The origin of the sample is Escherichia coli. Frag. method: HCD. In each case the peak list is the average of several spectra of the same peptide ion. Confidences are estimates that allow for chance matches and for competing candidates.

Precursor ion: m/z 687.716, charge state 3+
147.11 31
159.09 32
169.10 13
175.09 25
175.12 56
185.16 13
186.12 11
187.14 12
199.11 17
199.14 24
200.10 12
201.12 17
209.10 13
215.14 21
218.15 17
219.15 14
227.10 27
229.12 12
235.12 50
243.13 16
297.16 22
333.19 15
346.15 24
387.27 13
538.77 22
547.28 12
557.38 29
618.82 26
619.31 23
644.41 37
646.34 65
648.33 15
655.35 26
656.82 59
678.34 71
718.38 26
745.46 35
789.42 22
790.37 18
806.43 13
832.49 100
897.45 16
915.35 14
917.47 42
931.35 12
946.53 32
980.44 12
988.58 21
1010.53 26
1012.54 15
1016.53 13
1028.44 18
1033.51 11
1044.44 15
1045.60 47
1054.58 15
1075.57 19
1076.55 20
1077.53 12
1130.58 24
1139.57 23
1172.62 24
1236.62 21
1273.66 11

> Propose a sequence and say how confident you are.
KEFIEAAQVGGVSTSGIVIR (confidence 99%)

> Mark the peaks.
175.12 -> y1; 387.27 -> y3; 557.38 -> y5; 644.41 -> y6; 745.46 -> y7; 832.49 -> y8; 988.58 -> y10; 1045.60 -> y11; 718.38 -> b6; 789.42 -> b7; 917.47 -> b8; 1130.58 -> b11